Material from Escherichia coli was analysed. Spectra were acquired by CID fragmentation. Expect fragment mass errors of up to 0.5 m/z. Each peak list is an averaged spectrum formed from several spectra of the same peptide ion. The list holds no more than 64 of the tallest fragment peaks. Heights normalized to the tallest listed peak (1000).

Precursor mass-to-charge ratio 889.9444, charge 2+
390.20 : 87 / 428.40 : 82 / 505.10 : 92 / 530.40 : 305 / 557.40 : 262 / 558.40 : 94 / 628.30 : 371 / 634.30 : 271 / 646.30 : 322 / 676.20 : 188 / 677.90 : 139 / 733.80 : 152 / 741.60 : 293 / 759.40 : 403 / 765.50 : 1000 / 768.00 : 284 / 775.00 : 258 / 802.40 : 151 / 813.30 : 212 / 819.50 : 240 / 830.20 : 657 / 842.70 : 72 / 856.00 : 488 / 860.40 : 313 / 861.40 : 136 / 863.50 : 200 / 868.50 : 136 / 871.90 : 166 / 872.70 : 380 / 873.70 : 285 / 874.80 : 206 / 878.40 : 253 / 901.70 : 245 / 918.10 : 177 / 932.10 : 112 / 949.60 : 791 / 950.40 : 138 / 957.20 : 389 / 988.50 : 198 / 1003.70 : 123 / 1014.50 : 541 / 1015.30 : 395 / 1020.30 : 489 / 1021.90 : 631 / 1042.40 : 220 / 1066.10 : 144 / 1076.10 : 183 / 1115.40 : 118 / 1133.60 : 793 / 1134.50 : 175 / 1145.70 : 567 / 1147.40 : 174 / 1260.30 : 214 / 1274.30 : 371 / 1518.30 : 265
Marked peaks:
505.10,y4+
634.30,y5+ +E
765.50,y6+ +M
878.40,y7+ +I
949.60,y8+ +A
1020.30,y9+ +A
1133.60,y10+ +I
646.30,b6+
759.40,b7+ +I
830.20,b8+ +A
1014.50,b10+ +AI
1145.70,b11+ +M
775.00,y14-H2O++
557.40,b5-H2O+
628.30,b6-H2O+
813.30,b8-NH3+
802.40,a8+
558.40,b5-H2O+ isotope
950.40,y8+ isotope
1134.50,y10+ isotope
Suggested sequence: Q(-17.03)TFNTAIAAIMELMNK
Confidence: high, 99%
Elemental formula: C78H127N19O24S2
From protein: Leucine--tRNA ligase (leuS, P07813)
Protein's organism: Escherichia coli